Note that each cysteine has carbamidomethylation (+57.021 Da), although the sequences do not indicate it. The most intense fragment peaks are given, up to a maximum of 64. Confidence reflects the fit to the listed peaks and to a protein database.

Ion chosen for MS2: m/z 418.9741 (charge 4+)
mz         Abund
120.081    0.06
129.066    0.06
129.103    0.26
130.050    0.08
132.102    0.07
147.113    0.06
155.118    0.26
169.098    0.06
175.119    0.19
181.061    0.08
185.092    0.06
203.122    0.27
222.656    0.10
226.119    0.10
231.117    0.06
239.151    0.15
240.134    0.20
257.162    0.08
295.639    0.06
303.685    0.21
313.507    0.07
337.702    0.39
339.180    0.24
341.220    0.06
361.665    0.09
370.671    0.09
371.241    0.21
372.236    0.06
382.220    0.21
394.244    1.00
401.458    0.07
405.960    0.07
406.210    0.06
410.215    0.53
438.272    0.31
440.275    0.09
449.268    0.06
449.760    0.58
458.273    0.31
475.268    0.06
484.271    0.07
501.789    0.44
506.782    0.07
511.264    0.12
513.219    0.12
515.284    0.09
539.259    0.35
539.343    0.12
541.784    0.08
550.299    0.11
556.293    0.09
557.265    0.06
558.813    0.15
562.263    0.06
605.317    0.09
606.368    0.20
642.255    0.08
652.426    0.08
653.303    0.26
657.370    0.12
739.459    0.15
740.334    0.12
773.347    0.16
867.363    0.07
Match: EARAENSQLTERIR - very strong
Molecular formula: C67H117N25O25 | Calculated monoisotopic mass: 1671.8652 Da | Precursor error: +1.2 ppm | Matched intensity: 50% | Stretches of unproven order: A2-E5, T10-E11, R12-I13
Peak assignments:
175.119,y1
222.656,y3++
337.702,y5++
394.244,y6++
458.273,y7++
501.789,y8++
558.813,y9++
515.284,y13+++
557.265,b5
657.370,y5-NH3
449.268,y7-H2O++
449.760,y7-NH3++
550.299,y9-NH3++
339.180,b3-H2O
410.215,b4-H2O
539.259,b5-H2O
653.303,b6-H2O
740.334,b7-H2O
370.671,b7-H2O++

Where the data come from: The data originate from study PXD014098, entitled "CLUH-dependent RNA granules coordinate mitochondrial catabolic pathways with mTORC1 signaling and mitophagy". Origin (species): Mus musculus. Sample conditions: material: primary hepatocytes; genotype: liver-specific Cluh knockout. Digestion of the proteins employed trypsin. Fragmentation: HCD; instrument: Q Exactive.